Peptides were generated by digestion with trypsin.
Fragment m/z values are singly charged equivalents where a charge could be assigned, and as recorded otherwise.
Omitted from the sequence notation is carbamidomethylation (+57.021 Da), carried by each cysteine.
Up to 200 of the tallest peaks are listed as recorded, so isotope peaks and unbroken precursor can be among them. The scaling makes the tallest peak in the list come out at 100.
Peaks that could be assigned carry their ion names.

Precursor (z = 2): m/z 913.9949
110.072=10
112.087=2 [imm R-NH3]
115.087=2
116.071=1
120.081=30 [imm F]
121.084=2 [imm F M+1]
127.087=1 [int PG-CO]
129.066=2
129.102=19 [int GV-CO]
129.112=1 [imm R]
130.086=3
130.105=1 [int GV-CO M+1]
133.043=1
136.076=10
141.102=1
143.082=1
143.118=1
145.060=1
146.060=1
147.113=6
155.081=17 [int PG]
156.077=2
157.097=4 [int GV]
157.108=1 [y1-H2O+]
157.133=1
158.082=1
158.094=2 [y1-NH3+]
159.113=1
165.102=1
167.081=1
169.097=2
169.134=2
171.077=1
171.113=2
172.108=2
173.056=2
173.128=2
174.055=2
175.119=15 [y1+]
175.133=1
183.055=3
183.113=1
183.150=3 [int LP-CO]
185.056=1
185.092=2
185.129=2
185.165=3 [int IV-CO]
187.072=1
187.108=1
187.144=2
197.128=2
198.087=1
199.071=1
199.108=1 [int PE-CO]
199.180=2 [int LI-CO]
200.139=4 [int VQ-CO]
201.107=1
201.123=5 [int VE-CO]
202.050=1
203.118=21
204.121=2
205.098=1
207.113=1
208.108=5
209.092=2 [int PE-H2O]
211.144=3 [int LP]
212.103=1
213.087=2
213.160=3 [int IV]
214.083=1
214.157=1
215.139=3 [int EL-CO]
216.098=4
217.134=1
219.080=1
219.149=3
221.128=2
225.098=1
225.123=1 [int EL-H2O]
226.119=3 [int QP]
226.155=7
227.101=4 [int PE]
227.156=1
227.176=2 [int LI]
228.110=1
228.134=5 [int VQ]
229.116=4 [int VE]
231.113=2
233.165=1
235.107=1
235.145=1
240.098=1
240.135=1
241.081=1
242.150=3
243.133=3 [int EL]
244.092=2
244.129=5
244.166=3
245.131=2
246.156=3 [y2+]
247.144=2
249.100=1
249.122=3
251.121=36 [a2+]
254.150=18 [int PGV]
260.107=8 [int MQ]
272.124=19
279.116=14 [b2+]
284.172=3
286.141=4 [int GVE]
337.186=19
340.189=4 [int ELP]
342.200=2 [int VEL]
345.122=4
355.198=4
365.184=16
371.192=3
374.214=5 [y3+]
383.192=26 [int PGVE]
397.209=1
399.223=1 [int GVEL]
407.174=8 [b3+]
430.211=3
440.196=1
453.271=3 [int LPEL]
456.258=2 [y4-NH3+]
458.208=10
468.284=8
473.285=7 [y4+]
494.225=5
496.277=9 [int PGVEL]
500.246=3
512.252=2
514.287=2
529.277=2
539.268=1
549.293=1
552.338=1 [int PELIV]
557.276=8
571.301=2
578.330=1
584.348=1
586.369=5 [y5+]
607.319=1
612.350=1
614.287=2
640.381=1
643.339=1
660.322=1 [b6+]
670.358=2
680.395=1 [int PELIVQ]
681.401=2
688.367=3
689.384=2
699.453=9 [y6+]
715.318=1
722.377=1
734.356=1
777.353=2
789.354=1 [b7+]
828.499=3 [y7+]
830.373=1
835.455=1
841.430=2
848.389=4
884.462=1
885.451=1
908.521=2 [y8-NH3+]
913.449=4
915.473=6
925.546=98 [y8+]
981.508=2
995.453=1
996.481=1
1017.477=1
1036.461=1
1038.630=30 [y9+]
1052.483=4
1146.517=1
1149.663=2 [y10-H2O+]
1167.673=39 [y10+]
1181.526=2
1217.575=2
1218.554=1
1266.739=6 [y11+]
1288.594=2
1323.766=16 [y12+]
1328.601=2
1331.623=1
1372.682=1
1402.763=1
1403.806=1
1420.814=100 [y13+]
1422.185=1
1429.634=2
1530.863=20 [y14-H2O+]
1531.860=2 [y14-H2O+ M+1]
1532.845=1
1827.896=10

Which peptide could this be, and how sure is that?
1. FMQPGVELPELIVQAR, probability 99%